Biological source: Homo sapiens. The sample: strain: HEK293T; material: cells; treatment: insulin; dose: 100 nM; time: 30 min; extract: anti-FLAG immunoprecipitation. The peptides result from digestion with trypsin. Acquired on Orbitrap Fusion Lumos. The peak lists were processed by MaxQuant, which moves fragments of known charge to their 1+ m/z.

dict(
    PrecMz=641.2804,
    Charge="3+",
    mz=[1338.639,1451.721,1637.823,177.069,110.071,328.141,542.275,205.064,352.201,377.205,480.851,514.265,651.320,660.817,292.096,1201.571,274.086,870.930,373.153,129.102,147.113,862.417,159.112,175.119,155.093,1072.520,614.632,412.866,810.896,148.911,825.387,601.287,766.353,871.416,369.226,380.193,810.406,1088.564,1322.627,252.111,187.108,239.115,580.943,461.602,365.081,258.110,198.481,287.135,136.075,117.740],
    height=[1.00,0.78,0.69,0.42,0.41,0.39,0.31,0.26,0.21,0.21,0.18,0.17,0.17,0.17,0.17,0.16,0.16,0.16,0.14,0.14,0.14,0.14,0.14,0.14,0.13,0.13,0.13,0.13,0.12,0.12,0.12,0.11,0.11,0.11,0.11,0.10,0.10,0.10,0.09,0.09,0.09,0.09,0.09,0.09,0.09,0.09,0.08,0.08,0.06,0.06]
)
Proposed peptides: {"TCS[+79.9663]VLHEGLHNHHTEK": "highly likely"}
Observed mass: 1920.819 Da
Interpreted peaks:
110.071  imm. H
129.102  y1-H2O
147.113  y1
177.069  a2
205.064  b2
239.115  int HT
252.111  int HN
274.086  b3-H3PO4
373.153  b4-H3PO4
377.205  y3
380.193  int LHE
514.265  y4
601.287  y10(2+)
651.320  y5
660.817  y11-H2O(2+)
810.406  y14-H3PO4(2+)
1072.520  y9
1201.571  y10
1338.639  y11
1451.721  y12